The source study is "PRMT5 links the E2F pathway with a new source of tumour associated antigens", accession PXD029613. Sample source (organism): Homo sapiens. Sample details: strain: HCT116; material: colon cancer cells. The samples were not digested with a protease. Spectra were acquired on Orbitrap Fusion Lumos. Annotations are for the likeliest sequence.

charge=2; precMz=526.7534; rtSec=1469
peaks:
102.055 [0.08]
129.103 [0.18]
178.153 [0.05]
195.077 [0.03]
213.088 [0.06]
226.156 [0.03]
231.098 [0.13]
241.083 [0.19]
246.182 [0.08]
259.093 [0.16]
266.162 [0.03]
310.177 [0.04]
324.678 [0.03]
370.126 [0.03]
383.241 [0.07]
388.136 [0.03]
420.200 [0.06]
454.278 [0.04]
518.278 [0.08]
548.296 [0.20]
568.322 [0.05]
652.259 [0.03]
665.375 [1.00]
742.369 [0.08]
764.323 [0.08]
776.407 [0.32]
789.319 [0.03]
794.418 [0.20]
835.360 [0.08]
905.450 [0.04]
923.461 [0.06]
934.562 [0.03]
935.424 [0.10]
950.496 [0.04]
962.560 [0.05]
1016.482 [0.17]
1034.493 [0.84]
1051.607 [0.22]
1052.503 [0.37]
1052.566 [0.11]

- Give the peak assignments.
  102.055  a1
231.098  a2
241.083  b2-H2O
246.182  y2
259.093  b2
266.162  int(HK)
324.678  y6-NH3++
370.126  b3-H2O
383.241  y3
388.136  b3
420.200  int(PNAH)
454.278  y4
548.296  int(PNAHK)
568.322  y5
652.259  b6-H2O
665.375  y6
776.407  y7-H2O
789.319  b7-H2O
794.418  y7
905.450  y8-H2O
923.461  y8
935.424  b8
1052.503  prec

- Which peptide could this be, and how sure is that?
  EEEPNAHKV
ID confidence: near certain, 99%
Other candidates: nothing close

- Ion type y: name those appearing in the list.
  y2, y3, y4, y5, y6, y7 and y8.

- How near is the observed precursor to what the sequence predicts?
  Compared with the calculated m/z (526.7540), the error amounts to -1.1 ppm.

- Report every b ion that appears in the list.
  b2, b3 and b8.

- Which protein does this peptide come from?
  Nuclear factor of activated T-cells, cytoplasmic 2 (NFATC2, Q13469), residues 43 to 51.